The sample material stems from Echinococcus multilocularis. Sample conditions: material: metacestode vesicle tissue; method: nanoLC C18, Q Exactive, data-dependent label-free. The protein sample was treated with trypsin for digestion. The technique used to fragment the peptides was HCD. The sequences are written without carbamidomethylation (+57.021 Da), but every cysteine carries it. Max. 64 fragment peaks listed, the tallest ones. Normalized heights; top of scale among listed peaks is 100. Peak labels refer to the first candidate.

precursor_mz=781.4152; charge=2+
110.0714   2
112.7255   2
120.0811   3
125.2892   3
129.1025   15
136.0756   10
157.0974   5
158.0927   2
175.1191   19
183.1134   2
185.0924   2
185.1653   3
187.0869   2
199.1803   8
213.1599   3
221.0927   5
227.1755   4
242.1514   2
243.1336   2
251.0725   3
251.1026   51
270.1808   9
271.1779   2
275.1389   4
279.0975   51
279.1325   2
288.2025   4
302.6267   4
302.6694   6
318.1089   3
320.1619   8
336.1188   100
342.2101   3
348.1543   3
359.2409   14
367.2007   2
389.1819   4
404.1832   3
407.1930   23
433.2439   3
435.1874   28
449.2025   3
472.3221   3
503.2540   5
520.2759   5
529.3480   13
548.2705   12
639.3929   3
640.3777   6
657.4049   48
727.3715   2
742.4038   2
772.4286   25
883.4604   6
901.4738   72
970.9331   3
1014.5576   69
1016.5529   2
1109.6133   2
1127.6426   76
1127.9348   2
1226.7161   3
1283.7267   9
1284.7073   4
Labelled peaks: 336.1188 b3, 1127.6426 y10, 901.4738 y8, 1014.5576 y9, 279.0975 b2, 251.1026 a2, 657.4049 y6, 435.1874 b4, 772.4286 y7, 407.1930 a4, 175.1191 y1, 129.1025 GV-CO internal, 359.2409 y3, 529.3480 y5, 548.2705 b5, 136.0756 imm Y, 1283.7267 y12, 270.1808 GVL internal, 320.1619 YGV internal, 199.1803 LI-CO internal, 640.3777 y6-NH3, 883.4604 y8-H2O, 157.0974 GV internal, 520.2759 a5, 221.0927 YG internal, 227.1755 LI internal, 288.2025 y2, 1226.7161 y11, 433.2439 YGVL internal, 318.1089 b3-H2O, 472.3221 y4, 342.2101 y3-NH3, 185.1653 VL-CO internal, 213.1599 VL internal, 242.1514 GIA internal, 158.0927 y1-NH3, 271.1779 y2-NH3, 243.1336 IE internal
Best candidate: DYGVLIEDQGIALR
Est. probability: 99%
Alternatives: none
Modifications: none
Molecular formula: C69H112N18O23
Error: +0.7 ppm